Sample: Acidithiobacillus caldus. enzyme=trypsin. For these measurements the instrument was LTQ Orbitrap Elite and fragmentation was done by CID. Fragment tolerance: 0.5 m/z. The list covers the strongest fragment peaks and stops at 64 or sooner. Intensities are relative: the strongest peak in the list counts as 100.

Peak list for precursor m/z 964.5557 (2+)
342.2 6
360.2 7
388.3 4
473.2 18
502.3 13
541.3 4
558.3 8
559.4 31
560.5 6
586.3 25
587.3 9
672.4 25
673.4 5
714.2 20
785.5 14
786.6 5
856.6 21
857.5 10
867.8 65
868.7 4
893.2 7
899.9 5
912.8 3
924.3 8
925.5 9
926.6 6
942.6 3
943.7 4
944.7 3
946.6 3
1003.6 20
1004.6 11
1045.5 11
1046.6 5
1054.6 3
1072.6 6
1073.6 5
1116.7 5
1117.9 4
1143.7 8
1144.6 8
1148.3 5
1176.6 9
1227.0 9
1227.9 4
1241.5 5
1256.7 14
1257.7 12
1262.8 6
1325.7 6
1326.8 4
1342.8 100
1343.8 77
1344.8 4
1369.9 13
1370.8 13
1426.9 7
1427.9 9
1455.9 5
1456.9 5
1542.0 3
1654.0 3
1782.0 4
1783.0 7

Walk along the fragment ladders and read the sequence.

For precursor m/z 964.5557 and charge 2+: neutral mass 1927.097 Da.

y-ion series, C-terminus onward, starting at 19.018 (water plus a proton):
y(n) 388.3: +369.3 = unidentified residues
y(n) 502.3: +114.0 = N
y(n) 559.4: +57.1 = G
y(n) 672.4: +113.0 = L/I
y(n) 785.5: +113.1 = L/I
y(n) 856.6: +71.1 = A
y(n) 1003.6: +147.0 = F
y(n) 1116.7: +113.1 = L/I
y(n) 1342.8: +226.1 = a mass that would fit E + P, or L/I + L/I
y(n) 1455.9: +113.1 = L/I
Subtracting the last y ion from MH+: 472.2 = unidentified residues

b ladder from the N-terminus, baseline proton = 1.007:
b(n) 342.2: +341.2 = unidentified residues
b(n) 473.2: +131.0 = M
b(n) 586.3: +113.1 = L/I
b(n) 925.5: +339.2 = unidentified residues
b(n) 1072.6: +147.1 = F
b(n) 1143.7: +71.1 = A
b(n) 1256.7: +113.0 = L/I
b(n) 1369.9: +113.2 = L/I
b(n) 1426.9: +57.0 = G
b(n) 1654.0: +227.1 = a mass that would fit A + R, or K/Q + V, or L/I + N
b(n) 1782.0: +128.0 = K/Q
The whole peptide (MH+ - H2O) lies 128.1 above the last b ion, matching K/Q

The complement of y 388.3 lies 113.2 from b 1654.0: L/I

Sequence with mass gaps: [gap 341.2]ML[gap 226.1]LFALLGNL(K/Q)(K/Q). Any L could be I.

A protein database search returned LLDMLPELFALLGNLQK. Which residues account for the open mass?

341.2 Da is LLD, whose residues add up to 341.195.
226.1 Da is PE, whose residues add up to 226.095.
The peptide's calculated mass is 1927.085 Da.

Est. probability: 0.99
Matched peaks: 388.3 y(3); 502.3 y(4); 559.4 y(5); 672.4 y(6); 785.5 y(7); 856.6 y(8); 1003.6 y(9); 1116.7 y(10); 1342.8 y(12); 1455.9 y(13); 342.2 b(3); 473.2 b(4); 586.3 b(5); 925.5 b(8); 1072.6 b(9); 1143.7 b(10); 1256.7 b(11); 1369.9 b(12); 1426.9 b(13); 1654.0 b(15); 1782.0 b(16); 541.3 y(5)-H2O; 1325.7 y(12)-NH3; 1054.6 b(9)-H2O; 558.3 a(5); 560.5 y(5) M+1; 587.3 b(5) M+1; 673.4 y(6) M+1; 786.6 y(7) M+1; 857.5 y(8) M+1; 926.6 b(8) M+1; 1004.6 y(9) M+1; 1073.6 b(9) M+1; 1117.9 y(10) M+1; 1257.7 b(11) M+1; 1326.8 y(12)-NH3 M+1; 1343.8 y(12) M+1; 1370.8 b(12) M+1; 1456.9 y(13) M+1